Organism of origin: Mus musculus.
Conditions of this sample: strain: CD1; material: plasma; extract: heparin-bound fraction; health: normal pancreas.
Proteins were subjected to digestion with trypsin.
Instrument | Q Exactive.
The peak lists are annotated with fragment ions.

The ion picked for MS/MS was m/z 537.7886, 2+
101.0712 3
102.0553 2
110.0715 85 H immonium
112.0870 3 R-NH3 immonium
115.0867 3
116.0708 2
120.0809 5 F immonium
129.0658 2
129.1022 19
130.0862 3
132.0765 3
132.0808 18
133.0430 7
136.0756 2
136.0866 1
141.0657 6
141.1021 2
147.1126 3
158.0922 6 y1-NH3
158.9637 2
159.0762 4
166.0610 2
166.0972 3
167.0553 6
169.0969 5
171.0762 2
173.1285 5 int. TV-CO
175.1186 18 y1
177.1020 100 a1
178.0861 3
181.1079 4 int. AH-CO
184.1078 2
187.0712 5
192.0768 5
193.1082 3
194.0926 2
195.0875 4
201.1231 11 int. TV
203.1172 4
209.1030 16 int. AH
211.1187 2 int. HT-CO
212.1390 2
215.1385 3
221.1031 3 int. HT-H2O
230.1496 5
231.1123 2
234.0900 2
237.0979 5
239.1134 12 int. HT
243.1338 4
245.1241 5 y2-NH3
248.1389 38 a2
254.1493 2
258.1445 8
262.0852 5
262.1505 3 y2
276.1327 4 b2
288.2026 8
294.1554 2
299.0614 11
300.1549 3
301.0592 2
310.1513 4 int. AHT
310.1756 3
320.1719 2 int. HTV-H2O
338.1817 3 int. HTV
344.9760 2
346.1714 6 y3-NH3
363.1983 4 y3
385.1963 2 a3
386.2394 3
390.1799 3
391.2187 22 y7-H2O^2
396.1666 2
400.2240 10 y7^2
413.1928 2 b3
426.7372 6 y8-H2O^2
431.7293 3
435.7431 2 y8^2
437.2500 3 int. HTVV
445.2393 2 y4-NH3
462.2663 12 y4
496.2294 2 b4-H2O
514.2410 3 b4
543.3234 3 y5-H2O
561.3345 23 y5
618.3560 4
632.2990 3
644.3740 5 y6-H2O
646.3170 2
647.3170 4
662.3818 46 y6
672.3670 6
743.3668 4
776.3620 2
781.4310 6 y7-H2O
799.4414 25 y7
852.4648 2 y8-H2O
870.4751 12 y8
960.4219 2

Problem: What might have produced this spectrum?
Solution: [Carbamidomethyl]-FAHTVVTSR
Certainty: 0.90
Lower-ranked matches: -

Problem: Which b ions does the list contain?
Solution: b2, b3 and b4.

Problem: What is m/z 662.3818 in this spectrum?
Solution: The peak at m/z 662.3818 comes from y6, that is, the last 6 residues (TVVTSR), charge 1+.

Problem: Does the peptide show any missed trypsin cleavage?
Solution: None were missed.

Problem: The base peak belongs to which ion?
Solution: mz=177.1020; ion=a1; description=the first residue (F), charge 1+, minus CO